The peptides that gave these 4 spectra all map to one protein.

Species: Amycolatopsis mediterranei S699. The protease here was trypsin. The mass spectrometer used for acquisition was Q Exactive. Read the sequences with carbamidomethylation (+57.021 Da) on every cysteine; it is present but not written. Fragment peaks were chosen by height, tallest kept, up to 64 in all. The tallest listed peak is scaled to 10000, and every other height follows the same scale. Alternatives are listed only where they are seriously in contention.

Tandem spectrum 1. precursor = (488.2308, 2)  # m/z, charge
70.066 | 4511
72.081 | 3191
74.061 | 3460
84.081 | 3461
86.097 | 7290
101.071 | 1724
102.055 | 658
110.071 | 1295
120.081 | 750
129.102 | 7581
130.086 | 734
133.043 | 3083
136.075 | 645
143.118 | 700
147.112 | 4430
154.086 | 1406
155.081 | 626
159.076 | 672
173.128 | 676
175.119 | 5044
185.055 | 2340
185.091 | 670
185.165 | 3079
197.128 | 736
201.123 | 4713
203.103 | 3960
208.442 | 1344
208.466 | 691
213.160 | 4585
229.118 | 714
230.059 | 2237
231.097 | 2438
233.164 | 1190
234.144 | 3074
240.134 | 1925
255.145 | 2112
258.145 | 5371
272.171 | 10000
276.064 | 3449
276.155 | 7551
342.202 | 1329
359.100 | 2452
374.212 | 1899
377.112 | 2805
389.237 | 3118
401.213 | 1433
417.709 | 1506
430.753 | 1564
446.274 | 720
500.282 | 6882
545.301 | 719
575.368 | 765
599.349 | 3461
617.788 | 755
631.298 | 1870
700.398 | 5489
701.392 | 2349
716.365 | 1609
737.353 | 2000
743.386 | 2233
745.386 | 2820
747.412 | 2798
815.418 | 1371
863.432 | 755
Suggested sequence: CDTVVEPR - 99%
Annotated peaks: {"70.066": "imm. P", "72.081": "imm. V", "74.061": "imm. T", "102.055": "imm. E", "133.043": "a1", "175.119": "y1", "255.145": "y2-NH3", "272.171": "y2", "276.064": "b2", "359.100": "b3-H2O", "377.112": "b3", "401.213": "y3", "500.282": "y4", "599.349": "y5", "700.398": "y6", "815.418": "y7"}

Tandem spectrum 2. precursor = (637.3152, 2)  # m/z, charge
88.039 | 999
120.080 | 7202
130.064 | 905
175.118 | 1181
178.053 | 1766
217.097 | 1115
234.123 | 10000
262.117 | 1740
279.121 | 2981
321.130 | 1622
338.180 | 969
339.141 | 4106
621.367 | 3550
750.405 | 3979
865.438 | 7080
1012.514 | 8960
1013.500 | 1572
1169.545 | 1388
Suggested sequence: NFFDEGLIYR - 99%
Annotated peaks: {"88.039": "imm. D", "120.080": "imm. F", "175.118": "y1", "234.123": "a2", "262.117": "b2", "338.180": "y2", "621.367": "y5", "750.405": "y6", "865.438": "y7", "1012.514": "y8"}

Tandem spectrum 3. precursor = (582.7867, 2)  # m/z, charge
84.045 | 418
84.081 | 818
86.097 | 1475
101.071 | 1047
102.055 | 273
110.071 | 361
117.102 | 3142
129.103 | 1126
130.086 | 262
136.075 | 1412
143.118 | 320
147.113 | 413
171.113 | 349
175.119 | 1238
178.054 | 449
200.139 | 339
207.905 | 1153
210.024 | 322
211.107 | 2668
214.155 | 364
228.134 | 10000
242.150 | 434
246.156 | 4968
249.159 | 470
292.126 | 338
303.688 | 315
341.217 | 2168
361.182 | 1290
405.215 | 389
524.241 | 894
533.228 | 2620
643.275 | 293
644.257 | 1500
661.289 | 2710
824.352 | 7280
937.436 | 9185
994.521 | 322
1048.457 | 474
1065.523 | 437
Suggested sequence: VQLYQGDDAR - 99%
Annotated peaks: {"84.045": "imm. Q-NH3", "86.097": "imm. L/I", "101.071": "imm. Q", "136.075": "imm. Y", "175.119": "y1", "200.139": "a2", "211.107": "b2-NH3", "214.155": "internal QL-CO", "228.134": "b2", "242.150": "internal QL", "246.156": "y2", "341.217": "b3", "361.182": "y3", "405.215": "internal QLY", "524.241": "y9-H2O^2", "533.228": "y5", "643.275": "y6-H2O", "644.257": "y6-NH3", "661.289": "y6", "824.352": "y7", "937.436": "y8"}

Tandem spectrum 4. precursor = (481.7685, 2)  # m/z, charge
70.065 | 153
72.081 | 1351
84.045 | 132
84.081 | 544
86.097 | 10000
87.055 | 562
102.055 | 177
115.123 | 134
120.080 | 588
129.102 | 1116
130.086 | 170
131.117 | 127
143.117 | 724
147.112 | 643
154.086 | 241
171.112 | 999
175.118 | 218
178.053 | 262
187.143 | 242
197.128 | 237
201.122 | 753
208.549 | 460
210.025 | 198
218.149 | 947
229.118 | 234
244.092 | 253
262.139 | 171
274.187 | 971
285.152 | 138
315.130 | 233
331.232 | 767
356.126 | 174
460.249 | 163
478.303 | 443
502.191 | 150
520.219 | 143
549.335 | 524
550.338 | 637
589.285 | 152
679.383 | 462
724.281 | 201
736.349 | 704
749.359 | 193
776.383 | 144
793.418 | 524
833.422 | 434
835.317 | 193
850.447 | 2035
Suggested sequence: LGNEAFIAK - 99%
Annotated peaks: {"84.045": "imm. E-H2O", "84.081": "imm. K-NH3", "86.097": "imm. L/I", "87.055": "imm. N", "102.055": "imm. E", "120.080": "imm. F", "129.102": "y1-H2O", "130.086": "y1-NH3", "143.117": "a2", "147.112": "y1", "171.112": "b2", "201.122": "y2-NH3", "218.149": "y2", "244.092": "internal NE", "285.152": "b3", "315.130": "internal NEA", "331.232": "y3", "478.303": "y4", "549.335": "y5"}

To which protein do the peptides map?
Valine--tRNA ligase (valS, A0A9R0UC02).

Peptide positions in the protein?
NFFDEGLIYR (169-178), CDTVVEPR (354-361), VQLYQGDDAR (657-666), LGNEAFIAK (832-840).

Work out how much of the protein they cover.
Coverage 4% (37/873 residues).